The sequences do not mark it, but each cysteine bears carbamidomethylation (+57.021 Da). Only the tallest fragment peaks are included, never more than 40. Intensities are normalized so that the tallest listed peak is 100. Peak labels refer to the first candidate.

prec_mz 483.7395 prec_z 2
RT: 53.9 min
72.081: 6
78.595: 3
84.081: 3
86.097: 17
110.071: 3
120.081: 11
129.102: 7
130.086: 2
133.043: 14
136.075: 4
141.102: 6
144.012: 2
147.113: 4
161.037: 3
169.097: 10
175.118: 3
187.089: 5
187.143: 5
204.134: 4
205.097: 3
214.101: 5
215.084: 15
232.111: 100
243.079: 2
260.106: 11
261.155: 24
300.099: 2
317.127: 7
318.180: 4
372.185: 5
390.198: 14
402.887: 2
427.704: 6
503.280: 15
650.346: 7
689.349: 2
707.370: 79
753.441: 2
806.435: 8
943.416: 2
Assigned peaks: [(72.081, "V immonium"), (84.081, "K-NH3 immonium"), (86.097, "L/I immonium"), (120.081, "F immonium"), (129.102, "y1-H2O+"), (130.086, "y1-NH3+"), (133.043, "a1+"), (147.113, "y1+"), (187.089, "y4-NH3++"), (204.134, "y2+"), (205.097, "int. GF"), (232.111, "a2+"), (260.106, "b2+"), (261.155, "y3+"), (317.127, "b3+"), (318.180, "int. GFL"), (372.185, "y4-H2O+"), (390.198, "y4+"), (503.280, "y5+"), (650.346, "y6+"), (689.349, "y7-H2O+"), (707.370, "y7+"), (806.435, "y8+")]
Peptide call: CVGFLEGGK (prob. 0.99)
Formula: C42H67N11O13S; Calculated monoisotopic mass: 965.4641 Da; Matched intensity: 82%; Backbone bonds with an ion: 8 of 8; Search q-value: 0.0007; Precursor neutral mass: 965.464 Da; Stretches of unproven order: none

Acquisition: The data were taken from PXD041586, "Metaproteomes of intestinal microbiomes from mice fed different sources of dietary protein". Conditions of this sample: strain: C57BL/6J; material: feces; treatment: 20% casein protein diet. The digesting enzyme was trypsin. Spectra from Q Exactive HF, fragmentation method HCD.